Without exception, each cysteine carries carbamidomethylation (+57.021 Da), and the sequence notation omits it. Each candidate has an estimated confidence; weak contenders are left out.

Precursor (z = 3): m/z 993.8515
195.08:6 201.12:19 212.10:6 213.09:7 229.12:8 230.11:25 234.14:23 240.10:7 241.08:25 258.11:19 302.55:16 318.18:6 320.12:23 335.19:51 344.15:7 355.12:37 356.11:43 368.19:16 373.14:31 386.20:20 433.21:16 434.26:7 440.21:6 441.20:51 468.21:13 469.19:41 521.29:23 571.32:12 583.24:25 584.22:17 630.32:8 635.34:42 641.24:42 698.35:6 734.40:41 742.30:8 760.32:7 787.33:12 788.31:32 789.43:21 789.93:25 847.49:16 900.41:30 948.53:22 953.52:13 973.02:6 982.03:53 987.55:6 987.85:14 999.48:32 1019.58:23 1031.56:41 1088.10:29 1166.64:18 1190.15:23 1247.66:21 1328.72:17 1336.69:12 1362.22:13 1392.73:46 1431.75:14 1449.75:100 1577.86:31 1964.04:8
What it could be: {"QEDIDGFLVGGASLKGPEFATIVNSVTSK": "secure, 99%"}
Elemental formula: C132H211N33O45; Cleavages seen: 21 of 28; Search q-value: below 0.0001; Taxon: Cajanus cajan; Precursor neutral mass: 2978.533 Da; Residues the ladder does not order: Q1-E2, G6-F7, G11-L14, P17-E18, S28-K29
Annotated peaks: {"y2": 234.14, "y3": 335.19, "y4": 434.26, "y5": 521.29, "y6": 635.34, "y7": 734.40, "y8": 847.49, "y9": 948.53, "y10": 1019.58, "y11": 1166.64, "y13": 1392.73, "y14": 1449.75, "y15": 1577.86, "y15 2+": 789.43, "y19 2+": 953.52, "y20 2+": 982.03, "y21 2+": 1031.56, "y22 2+": 1088.10, "y24 2+": 1190.15, "y25 2+": 1247.66, "b2": 258.11, "b3": 373.14, "y14-H2O": 1431.75, "y20-H2O 2+": 973.02, "b2-H2O": 240.10, "b2-NH3": 241.08, "b3-H2O": 355.12, "b3-NH3": 356.11, "b4-H2O": 468.21, "b4-NH3": 469.19, "b5-H2O": 583.24, "b5-NH3": 584.22, "b6-NH3": 641.24, "b7-H2O": 787.33, "b7-NH3": 788.31, "b8-H2O": 900.41, "b9-H2O": 999.48, "a2": 230.11, "precursor-H2O 3+": 987.85, "int SL": 201.12, "int DI": 229.12, "int GFL": 318.18, "int DGF": 320.12, "int DID": 344.15, "int IDGF": 433.21, "y15 2+ 13C": 789.93}

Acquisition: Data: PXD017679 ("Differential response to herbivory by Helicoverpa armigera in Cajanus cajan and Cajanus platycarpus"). Material from Cajanus cajan was analysed. Conditions of this sample: material: leaf. The proteins were cleaved with trypsin. Instrument used: Q Exactive HF.